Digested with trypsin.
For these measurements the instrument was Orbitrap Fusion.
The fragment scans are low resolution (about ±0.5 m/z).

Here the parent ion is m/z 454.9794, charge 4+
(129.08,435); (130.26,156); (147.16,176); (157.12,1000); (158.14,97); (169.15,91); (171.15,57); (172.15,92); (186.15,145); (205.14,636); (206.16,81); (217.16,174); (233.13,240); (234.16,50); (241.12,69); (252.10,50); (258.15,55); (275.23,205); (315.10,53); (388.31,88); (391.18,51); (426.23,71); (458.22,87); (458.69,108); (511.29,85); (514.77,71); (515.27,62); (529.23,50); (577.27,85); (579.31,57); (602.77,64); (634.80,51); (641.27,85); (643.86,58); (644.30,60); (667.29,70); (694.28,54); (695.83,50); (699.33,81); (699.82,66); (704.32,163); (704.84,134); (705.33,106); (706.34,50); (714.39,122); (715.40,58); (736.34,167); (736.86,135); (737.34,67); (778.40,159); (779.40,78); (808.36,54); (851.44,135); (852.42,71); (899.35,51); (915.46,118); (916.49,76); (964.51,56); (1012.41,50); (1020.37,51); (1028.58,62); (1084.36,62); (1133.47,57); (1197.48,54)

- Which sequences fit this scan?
  TMIGQEELHNM(ox)EIKK [almost certain, 99%]

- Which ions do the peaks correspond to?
  - 129.08: y1-H2O
- 147.16: y1
- 205.14: a2
- 233.13: b2
- 258.15: y2-NH3
- 275.23: y2
- 388.31: y3
- 458.69: y7^2
- 511.29: b9-H2O^2
- 514.77: y8^2
- 577.27: b10^2
- 579.31: y9^2
- 634.80: y10-H2O^2
- 643.86: y10^2
- 699.33: y11-NH3^2 or y11-H2O^2
- 736.34: y12^2
- 778.40: y6
- 779.40: y6 iso1
- 915.46: y7
- 916.49: y7 iso1
- 1028.58: y8

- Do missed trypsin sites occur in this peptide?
  Yes, 1; the enzyme did not cut after K14.

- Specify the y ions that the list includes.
  y1, y2, y3, y6, y7, y8, y9, y10 and y12.

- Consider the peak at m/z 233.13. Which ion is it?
  The peak at m/z 233.13 belongs to b2, i.e. the first 2 residues (TM), charge 1+.